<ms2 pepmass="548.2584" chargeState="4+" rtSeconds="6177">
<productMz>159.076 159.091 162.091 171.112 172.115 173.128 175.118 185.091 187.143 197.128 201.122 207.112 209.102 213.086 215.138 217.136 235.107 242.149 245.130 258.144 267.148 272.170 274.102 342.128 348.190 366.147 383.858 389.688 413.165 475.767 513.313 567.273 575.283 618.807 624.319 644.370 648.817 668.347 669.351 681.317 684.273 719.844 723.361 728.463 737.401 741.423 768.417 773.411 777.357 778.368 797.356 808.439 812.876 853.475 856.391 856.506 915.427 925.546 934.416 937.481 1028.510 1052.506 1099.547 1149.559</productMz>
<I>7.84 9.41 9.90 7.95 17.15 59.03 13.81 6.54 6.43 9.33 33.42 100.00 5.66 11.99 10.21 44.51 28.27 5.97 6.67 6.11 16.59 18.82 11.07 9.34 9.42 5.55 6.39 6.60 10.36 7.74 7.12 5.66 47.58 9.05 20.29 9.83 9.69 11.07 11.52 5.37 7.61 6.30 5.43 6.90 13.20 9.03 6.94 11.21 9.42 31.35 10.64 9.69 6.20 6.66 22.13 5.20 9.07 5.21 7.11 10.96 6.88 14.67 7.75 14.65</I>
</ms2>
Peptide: SFMISADMAHAIHPNYQEK - 99%
Calculated monoisotopic mass: 2189.0034 Da
Cleavages seen: 13 of 18
Precursor neutral mass: 2189.004 Da
Labelled peaks:
* 567.273 = y4
* 681.317 = y5 +N
* 778.368 = y6 +P
* 389.688 = y6(2+)
* 915.427 = y7 +H
* 1028.510 = y8 +I
* 1099.547 = y9 +A
* 618.807 = y10(2+) +H
* 719.844 = y12(2+) +MA
* 777.357 = y13(2+) +D
* 812.876 = y14(2+) +A
* 856.391 = y15(2+) +S
* 235.107 = b2 +SF
* 366.147 = b3 +M
* 258.144 = y2-H2O
* 207.112 = a2
* 274.102 = int(SAD)
Another precursor seems to contribute: SLFFPDEAINTHPR, 3+, precursor 548.61. Ions: y1 175.118, b2 201.122, y2 272.170, b3 348.190, y5 624.319, y6 737.401, y7 808.439, y8 937.481, y9 1052.506, y10 1149.559

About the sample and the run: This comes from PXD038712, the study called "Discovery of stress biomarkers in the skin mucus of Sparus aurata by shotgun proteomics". Sample source (organism): Sparus aurata. Experimental condition: material: skin mucus; treatment: hypoxia. Proteolysis was carried out with trypsin. Instrument = Q Exactive.